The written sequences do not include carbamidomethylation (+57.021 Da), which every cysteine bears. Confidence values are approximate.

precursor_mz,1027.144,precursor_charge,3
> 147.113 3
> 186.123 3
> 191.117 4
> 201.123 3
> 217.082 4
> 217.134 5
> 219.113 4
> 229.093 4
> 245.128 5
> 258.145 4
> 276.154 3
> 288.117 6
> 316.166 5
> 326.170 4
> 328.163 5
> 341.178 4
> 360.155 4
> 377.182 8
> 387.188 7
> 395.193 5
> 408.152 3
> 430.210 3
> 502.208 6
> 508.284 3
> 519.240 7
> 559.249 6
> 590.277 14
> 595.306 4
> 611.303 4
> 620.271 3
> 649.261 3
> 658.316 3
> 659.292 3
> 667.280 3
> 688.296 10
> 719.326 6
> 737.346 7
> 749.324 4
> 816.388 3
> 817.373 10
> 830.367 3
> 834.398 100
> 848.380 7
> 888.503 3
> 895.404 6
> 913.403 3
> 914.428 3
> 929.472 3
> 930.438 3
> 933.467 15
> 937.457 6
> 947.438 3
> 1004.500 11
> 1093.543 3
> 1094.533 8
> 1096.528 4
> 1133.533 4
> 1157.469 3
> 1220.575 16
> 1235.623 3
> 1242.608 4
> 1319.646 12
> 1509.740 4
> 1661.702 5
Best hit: FASTMEFVEDYLNNVVSEAVPFANEEK
Confidence in the match: confident
Other contenders: none
PTMs: none
Molecular formula: C138H203N31O47S
Precursor neutral mass: 3078.410 Da
Interpreted peaks:
834.398	y(7)
1220.575	y(11)
933.467	y(8)
590.277	y(5)
1319.646	y(12)
1004.500	y(9)
817.373	y(7)-NH3
688.296	internal-PFANEE
387.188	y(3)-H2O
737.346	y(6)
519.240	y(4)
288.117	internal-SEA
502.208	y(4)-NH3
559.249	internal-PFANE
895.404	b(8)-H2O
719.326	y(6)-H2O
245.128	internal-PF
1661.702	b(14)
328.163	internal-NNV
316.166	internal-PFA
217.134	internal-PF-CO
219.113	b(2)
1133.533	y(10)
217.082	internal-SE
229.093	internal-NN
258.145	y(2)-H2O
191.117	a(2)
816.388	y(7)-H2O
430.210	internal-PFAN
276.154	y(2)
913.403	b(8)
147.113	y(1)
1157.469	b(10)
649.261	b(6)-H2O
667.280	b(6)

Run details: This one is from Cricetulus griseus. Protease for the digest: trypsin. The instrument was Q Exactive HF. Multiply charged fragments may be listed at their singly charged m/z, since the data were charge-deconvoluted.